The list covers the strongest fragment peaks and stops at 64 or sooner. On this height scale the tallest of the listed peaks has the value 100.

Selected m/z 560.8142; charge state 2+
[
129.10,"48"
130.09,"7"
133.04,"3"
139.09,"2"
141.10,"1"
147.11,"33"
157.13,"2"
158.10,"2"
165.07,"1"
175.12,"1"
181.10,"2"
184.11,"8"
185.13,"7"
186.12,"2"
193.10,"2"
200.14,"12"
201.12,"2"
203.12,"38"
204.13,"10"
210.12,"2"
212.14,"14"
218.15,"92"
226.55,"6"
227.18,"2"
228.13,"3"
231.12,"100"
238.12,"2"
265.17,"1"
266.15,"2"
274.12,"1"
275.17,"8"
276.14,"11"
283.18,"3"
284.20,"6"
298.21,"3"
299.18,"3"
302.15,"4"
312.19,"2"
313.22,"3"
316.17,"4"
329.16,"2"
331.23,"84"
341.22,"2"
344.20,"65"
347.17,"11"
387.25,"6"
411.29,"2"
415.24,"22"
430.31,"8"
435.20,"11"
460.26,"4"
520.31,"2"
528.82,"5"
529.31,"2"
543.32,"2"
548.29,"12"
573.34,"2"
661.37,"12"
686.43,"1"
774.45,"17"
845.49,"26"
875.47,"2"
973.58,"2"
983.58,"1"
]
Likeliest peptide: M(ox)KAIILC(cam)AGK
Reliability: very strong
Protein: Glucose-1-phosphate thymidylylransferase, long form (Ferpe_1869, H9UEH5) | Observed mass: 1119.614 Da | Order not fixed by the main ion series: none
Peak annotations:
129.10  y1-H2O
130.09  y1-NH3
133.04  imm C(cam)
147.11  y1
186.12  y2-H2O
204.13  y2
212.14  b2-CH4SO
275.17  y3
276.14  b2
283.18  b3-CH4SO
298.21  internal AII
313.22  internal KAI
329.16  b3-H2O
347.17  b3
411.29  internal AIIL
435.20  y4
460.26  b4
528.82  precursor-CH4SO++
548.29  y5
573.34  b5
661.37  y6
686.43  b6
774.45  y7
845.49  y8
973.58  y9

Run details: Sample source (organism): Fervidobacterium pennivorans DSM 9078. The sample: strain: DSM 9078; genome: CP003260. Proteins were subjected to digestion with trypsin. Data were collected on Orbitrap Exploris 480.